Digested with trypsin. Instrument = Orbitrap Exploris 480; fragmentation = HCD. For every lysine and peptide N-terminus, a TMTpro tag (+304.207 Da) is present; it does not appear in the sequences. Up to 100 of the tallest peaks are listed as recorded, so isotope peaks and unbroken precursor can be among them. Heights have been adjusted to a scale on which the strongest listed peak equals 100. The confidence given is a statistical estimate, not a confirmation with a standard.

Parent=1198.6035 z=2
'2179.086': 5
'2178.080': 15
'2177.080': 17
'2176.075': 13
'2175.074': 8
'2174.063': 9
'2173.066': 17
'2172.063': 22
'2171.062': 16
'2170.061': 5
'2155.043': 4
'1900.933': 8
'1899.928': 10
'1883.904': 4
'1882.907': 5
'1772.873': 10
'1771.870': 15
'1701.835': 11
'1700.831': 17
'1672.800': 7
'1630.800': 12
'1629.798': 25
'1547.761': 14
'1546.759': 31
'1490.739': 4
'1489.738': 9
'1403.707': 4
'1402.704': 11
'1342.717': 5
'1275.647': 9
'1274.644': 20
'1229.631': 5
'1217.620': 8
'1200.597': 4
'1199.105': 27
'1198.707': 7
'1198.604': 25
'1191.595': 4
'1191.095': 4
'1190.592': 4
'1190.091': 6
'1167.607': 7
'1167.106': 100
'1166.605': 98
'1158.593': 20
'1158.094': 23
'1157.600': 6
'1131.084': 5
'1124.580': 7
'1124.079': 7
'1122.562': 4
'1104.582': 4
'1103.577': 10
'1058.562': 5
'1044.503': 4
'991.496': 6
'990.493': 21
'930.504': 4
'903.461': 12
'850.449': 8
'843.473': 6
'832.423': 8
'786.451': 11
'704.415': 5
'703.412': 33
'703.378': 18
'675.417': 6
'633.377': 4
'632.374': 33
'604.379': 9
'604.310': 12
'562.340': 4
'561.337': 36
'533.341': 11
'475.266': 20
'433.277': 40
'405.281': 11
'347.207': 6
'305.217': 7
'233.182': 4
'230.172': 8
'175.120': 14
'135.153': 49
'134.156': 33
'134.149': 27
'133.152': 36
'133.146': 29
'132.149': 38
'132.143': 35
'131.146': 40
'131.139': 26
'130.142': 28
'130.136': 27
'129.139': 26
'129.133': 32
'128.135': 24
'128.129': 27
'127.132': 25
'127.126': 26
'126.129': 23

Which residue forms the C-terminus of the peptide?
Arginine [R].

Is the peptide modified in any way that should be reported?
Yes, this peptide has oxidation on M5.

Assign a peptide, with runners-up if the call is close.
QQAAM[Oxidation]GSQGNLSAEVEQATR
Confidence in the match: 0.99

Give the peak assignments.
reporter ion 126.129, reporter ion 127.126, reporter ion 127.132, reporter ion 128.129, reporter ion 128.135, reporter ion 129.133, reporter ion 129.139, reporter ion 130.136, reporter ion 130.142, reporter ion 131.139, reporter ion 131.146, reporter ion 132.143, reporter ion 132.149, reporter ion 133.146, reporter ion 133.152, reporter ion 134.149, reporter ion 134.156, reporter ion 135.153, y1 175.120, whole tag 305.217, y3 347.207, a1 405.281, b1 433.277, y4 475.266, a2 533.341, b2 561.337, b2 13C 562.340, y5 604.310, a3 604.379, b3 632.374, b3 13C 633.377, a4 675.417, y6 703.378, b4 703.412, b4 13C 704.415, b5-64 786.451, y7 832.423, b6-64 843.473, b5 850.449, y8 903.461, b7-64 930.504, y9 990.493, y9 13C 991.496, b8-64 1058.562, y10 1103.577, y10 13C 1104.582, b8 1122.562, precursor-64^2+ 1166.605, precursor-64^2+ 13C 1167.106, precursor-64^2+ 13C2 1167.607, precursor-17^2+ 1190.091, precursor-17^2+ 13C 1190.592, precursor-17^2+ 13C2 1191.095, precursor-17^2+ 13C3 1191.595, precursor^2+ 1198.604, precursor^2+ 13C 1199.105, y11-17 1200.597, y11 1217.620, b10-64 1229.631, y12 1274.644, y12 13C 1275.647, b11-64 1342.717, y13 1402.704, y13 13C 1403.707, y14 1489.738, y14 13C 1490.739, y15 1546.759, y15 13C 1547.761, y16-64 1629.798, y16-64 13C 1630.800, y17-64 1700.831, y17-64 13C 1701.835, y18-64 1771.870, y18-64 13C 1772.873, y19-64 1899.928, y19-64 13C 1900.933

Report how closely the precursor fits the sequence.
A theoretical m/z of 1198.5934 puts the error at +8.4 ppm.

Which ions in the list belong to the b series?
b1, b2, b3, b4, b5 and b8.